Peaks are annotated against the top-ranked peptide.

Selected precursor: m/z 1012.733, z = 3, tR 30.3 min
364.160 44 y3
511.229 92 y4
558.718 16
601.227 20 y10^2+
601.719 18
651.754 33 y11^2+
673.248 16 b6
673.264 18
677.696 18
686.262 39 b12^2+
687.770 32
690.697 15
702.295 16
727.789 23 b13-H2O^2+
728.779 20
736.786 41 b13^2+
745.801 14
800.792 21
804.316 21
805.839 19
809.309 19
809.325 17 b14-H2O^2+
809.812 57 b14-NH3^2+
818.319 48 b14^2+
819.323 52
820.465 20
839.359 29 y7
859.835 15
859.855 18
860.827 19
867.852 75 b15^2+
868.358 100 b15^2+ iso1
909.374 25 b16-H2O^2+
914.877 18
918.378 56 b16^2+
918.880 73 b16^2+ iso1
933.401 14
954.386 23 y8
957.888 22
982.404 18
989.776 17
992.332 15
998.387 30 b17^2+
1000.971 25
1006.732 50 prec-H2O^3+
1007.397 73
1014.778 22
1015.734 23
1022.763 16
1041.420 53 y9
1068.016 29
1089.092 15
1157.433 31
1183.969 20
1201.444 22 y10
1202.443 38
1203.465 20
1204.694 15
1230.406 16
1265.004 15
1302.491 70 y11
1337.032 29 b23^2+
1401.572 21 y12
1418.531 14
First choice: FGNC(+57.02)GHPTEDQQTYVTC(+57.02)SDDNVFC(+57.02)GK
Est. probability: 0.90
Lower-ranked matches: none close
Modified residues: carbamidomethylation on C4, carbamidomethylation on C17 and carbamidomethylation on C24
Calculated mass: 3035.2120 Da
Intensity explained: 56%
Cleavages seen: 11 of 25

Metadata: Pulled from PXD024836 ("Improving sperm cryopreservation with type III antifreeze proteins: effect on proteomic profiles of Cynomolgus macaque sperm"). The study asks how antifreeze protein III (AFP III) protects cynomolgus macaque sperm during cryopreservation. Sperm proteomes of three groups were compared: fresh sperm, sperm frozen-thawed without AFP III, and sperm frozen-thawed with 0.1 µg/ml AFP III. Sample conditions: organism: Macaca fascicularis; material: sperm. Protein cleavage by trypsin. MS instrument: timsTOF Pro.